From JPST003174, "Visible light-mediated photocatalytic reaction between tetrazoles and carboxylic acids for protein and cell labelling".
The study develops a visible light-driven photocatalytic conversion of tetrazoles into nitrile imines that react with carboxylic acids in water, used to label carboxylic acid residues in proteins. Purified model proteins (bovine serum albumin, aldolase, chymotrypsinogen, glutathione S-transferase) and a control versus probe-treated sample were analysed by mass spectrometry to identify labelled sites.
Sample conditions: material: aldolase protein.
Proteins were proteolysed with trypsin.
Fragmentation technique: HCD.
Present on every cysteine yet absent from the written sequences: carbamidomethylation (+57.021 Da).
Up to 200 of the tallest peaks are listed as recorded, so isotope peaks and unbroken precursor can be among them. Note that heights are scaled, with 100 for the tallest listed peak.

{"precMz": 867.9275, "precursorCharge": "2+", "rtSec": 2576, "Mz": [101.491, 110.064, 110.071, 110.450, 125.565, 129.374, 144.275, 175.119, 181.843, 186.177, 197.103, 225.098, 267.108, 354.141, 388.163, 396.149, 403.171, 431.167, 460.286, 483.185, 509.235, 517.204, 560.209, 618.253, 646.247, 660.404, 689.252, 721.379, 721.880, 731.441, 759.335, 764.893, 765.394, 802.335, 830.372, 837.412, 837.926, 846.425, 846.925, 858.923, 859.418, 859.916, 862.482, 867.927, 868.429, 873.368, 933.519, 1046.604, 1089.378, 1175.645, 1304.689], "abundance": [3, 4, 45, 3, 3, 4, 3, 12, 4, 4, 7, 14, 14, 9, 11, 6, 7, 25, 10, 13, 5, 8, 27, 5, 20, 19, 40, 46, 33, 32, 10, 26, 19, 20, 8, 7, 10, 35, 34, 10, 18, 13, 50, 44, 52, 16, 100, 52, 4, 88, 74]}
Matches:
#1 (carb)-YSHEEIAMATVTALR (prob. 85%)
PTMs: carbamylation on the N-terminus; Elemental formula: C74H119N21O25S; Theoretical neutral mass: 1733.8407 Da; Error: -0.1 ppm; Matched intensity: 84%; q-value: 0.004; Measured neutral mass: 1733.840 Da; Stretches of unproven order: T10-V11, T12-L14
Fragment assignments: H immonium (110.071); y1+ (175.119); int. SH-CO (197.103); int. SH (225.098); int. HE (267.108); int. SHE (354.141); int. HEE (396.149); a3+ (403.171); b3+ (431.167); y4+ (460.286); int. SHEE (483.185); int. HEEI (509.235); b4+ (560.209); y6+ (660.404); b5+ (689.252); y13++ (721.379); y13++ isotope (721.880); y7+ (731.441); y14++ (764.893); y14++ isotope (765.394); b6+ (802.335); precursor-H2O++ (858.923); precursor-NH3++ (859.418); precursor-NH3++ isotope (859.916); y8+ (862.482); precursor++ (867.927); precursor++ isotope (868.429); b7+ (873.368); y9+ (933.519); y10+ (1046.604); y11+ (1175.645); y12+ (1304.689)